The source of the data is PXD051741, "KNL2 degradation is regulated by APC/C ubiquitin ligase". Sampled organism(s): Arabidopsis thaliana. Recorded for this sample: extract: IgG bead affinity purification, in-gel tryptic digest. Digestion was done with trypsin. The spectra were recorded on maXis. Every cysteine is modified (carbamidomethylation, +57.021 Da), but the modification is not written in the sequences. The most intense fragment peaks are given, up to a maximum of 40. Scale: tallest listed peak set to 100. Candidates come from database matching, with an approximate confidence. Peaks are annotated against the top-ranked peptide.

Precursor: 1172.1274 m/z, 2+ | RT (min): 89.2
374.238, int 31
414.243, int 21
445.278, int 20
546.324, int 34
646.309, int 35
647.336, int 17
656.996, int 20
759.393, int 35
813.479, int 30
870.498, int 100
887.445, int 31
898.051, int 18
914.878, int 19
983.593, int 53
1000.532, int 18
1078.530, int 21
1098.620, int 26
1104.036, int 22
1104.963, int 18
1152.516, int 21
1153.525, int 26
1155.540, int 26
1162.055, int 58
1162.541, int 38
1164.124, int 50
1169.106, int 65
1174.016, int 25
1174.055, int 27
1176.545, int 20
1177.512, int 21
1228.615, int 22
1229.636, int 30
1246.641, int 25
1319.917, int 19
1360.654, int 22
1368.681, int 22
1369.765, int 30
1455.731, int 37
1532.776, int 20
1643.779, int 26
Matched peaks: 374.24 y3 +LNK; 445.28 y4 +A; 546.32 y5 +T; 813.48 y8 +PAV; 870.50 y9 +G; 983.59 y10 +L; 1098.62 y11 +D; 1369.77 y14 +GTL; 646.31 b5; 759.39 b6 +L; 887.45 b7 +Q; 1360.65 b12; 1228.62 b11-17; 1455.73 b13-18
ID: (+42.01)-DFLLDLQSGTLDLGPAVTALNK (moderate, 80%)
Neutral mass: 2342.240 Da